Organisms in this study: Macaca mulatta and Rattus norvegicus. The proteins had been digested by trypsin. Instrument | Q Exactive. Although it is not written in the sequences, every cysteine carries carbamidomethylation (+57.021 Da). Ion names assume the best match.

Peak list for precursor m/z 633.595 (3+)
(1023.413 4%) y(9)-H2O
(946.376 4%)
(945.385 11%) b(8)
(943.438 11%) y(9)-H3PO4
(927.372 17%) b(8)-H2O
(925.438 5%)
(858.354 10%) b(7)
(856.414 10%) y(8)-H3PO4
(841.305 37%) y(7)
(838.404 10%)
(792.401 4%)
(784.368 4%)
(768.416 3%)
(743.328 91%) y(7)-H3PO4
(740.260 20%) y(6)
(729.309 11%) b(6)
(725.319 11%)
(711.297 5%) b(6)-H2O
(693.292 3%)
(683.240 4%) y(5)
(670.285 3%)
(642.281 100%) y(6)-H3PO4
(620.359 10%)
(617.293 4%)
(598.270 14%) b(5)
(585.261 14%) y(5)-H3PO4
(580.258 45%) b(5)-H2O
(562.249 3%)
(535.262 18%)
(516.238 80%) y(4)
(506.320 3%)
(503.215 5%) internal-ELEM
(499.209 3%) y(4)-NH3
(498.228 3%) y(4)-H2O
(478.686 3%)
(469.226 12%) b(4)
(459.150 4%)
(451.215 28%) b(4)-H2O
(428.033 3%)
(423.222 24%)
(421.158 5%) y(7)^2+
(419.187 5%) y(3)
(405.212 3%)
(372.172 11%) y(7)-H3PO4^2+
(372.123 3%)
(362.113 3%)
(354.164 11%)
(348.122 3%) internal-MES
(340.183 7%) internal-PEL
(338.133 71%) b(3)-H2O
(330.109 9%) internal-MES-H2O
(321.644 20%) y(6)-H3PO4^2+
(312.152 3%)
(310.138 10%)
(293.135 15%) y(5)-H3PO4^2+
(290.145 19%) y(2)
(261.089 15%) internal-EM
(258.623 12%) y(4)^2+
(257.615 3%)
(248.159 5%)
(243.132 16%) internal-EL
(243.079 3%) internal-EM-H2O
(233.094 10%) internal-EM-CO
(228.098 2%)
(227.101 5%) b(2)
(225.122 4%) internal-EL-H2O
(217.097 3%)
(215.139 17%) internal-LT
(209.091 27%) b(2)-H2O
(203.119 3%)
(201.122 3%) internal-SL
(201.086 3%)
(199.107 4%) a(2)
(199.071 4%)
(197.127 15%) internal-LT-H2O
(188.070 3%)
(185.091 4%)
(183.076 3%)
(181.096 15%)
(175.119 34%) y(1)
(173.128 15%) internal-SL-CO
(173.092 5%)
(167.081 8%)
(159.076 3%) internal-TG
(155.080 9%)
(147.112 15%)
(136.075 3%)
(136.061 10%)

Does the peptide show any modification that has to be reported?
Yes, record phosphorylation on S12.

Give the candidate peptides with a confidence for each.
1. EPELEMESLTGS(+79.97)PEDR [firm]

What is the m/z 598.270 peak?
The ion at m/z 598.270 is b(5), corresponding to the first 5 residues (EPELE), charge 1+.